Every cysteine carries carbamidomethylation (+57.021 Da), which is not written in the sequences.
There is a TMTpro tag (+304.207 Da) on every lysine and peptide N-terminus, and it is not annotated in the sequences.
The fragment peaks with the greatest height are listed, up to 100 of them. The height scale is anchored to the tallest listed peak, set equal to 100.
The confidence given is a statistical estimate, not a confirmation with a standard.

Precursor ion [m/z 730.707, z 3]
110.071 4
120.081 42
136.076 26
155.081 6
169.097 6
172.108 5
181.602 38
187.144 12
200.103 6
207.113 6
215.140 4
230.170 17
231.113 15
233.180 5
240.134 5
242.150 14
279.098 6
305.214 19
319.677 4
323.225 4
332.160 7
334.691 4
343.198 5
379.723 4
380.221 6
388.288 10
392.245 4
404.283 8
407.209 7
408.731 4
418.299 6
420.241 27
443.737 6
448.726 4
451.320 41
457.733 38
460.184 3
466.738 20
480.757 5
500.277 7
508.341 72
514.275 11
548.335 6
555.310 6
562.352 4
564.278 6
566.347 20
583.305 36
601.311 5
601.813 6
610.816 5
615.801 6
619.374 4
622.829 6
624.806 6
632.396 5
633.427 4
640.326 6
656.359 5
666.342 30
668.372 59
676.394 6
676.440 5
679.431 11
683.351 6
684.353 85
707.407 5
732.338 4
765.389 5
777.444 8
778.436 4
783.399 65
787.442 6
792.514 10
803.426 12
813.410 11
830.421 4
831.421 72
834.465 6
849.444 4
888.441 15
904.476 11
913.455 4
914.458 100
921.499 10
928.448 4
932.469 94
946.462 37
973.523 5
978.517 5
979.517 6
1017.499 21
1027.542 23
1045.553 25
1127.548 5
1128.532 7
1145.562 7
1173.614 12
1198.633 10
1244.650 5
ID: DYTFTIQAYDCGK - 99%
PTMs: only the fixed ones
Elemental formula: C86[13C]14H150N18[15N]4O30S
Bond coverage: 12 of 12
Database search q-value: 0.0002
Order not shown by the fragments: none
What each peak is:
120.08	Imm-F
136.08	Imm-Y
172.11	int. QA-CO
187.14	int. TI-CO
200.10	int. QA
215.14	int. TI
242.15	int. IQ
279.10	int. YD
305.21	whole tag
334.69	y3++
343.20	int. TIQ
392.25	a1+
420.24	b1+
451.32	y1+
508.34	y2+
555.31	a2+
564.28	y7-H2O++
583.31	b2+
656.36	a3+
666.34	b3-H2O+
668.37	y3+
684.35	b3+
765.39	y4-H2O+
783.40	y4+
803.43	a4+
813.41	b4-H2O+
831.42	b4+
904.48	a5+
914.46	b5-H2O+
928.45	y5-H2O+
932.47	b5+
946.46	y5+
1017.50	y6+
1027.54	b6-H2O+
1045.55	b6+
1127.55	y7-H2O+
1128.53	y7-NH3+
1145.56	y7+
1173.61	b7+
1244.65	b8+

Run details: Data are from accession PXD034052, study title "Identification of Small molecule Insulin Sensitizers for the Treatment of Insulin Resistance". The biological source of the sample is Mus musculus. Enzyme used for proteolysis: trypsin. The peptide ions were fragmented by HCD; the mass spectrometer was Orbitrap Eclipse.